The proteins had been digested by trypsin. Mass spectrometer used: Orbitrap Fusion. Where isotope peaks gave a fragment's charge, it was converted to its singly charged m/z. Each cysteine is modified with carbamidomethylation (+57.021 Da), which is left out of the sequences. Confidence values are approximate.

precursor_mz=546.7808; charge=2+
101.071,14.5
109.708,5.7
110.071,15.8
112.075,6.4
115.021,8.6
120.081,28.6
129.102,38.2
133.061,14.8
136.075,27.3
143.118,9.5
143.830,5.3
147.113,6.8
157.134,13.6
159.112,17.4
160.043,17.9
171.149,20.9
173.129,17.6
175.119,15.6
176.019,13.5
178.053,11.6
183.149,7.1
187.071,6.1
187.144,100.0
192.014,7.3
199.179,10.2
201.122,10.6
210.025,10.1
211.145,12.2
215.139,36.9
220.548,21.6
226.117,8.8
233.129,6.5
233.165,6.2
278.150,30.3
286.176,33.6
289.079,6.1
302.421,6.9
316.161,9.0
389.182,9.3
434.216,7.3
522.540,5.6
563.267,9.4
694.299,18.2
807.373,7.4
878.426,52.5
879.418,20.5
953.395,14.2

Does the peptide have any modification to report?
No reportable modification.

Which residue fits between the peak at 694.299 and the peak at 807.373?
The difference is 113.074, which corresponds to leucine or isoleucine (L/I), residue mass 113.084.

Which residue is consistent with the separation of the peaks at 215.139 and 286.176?
The gap comes to 71.037. The residue that fits is alanine (A), residue mass 71.037.

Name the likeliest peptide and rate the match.
TIALMEVCR, very high

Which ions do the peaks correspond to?
  175.119 y(1)+
  434.216 y(3)+
  563.267 y(4)+
  694.299 y(5)+
  807.373 y(6)+
  878.426 y(7)+
  215.139 b(2)+
  286.176 b(3)+
  187.144 a(2)+

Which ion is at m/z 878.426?
m/z 878.426 is y(7)+: the last 7 residues (ALMEVCR), charge 1+.

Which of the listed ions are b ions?
b2 and b3.

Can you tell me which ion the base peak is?
m/z 187.144 is labelled a(2)+, which refers to the first 2 residues (TI), charge 1+, minus CO.